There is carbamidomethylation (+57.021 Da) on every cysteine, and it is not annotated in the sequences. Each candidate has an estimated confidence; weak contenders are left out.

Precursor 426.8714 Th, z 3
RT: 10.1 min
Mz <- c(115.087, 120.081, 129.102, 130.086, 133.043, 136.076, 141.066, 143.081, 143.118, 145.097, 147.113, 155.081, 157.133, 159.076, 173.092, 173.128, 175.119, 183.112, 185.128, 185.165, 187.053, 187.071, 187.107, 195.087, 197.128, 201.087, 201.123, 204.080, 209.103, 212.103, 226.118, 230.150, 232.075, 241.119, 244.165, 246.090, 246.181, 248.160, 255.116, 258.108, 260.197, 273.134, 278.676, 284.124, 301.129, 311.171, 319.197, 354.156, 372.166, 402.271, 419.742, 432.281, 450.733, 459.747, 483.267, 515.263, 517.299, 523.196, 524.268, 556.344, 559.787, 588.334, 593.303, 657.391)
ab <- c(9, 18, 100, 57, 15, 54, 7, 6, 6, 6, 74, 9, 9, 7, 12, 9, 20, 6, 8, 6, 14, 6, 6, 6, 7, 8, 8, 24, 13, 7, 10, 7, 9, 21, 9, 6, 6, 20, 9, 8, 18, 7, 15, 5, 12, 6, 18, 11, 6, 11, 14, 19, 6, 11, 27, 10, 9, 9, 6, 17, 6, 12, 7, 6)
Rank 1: CAESDKADAALK
How sure: almost certain, 99%
Formula: C51H87N15O21S
Error: +0.2 ppm
Cleavages seen: 8 of 11
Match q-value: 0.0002
Observed mass: 1277.592 Da
Order taken from the database: S4-K6
Fragment assignments: y1-H2O 129.102 | y1-NH3 130.086 | a1 133.043 | y1 147.113 | a2 204.080 | b2 232.075 | internal ADA 258.108 | y2 260.197 | y4 402.271 | y9++ 459.747 | y10-H2O++ 515.263 | y5 517.299 | y10++ 524.268 | y11++ 559.787 | y6 588.334

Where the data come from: Digestion: trypsin. Fragment spectra were generated by HCD and measured on Orbitrap Fusion.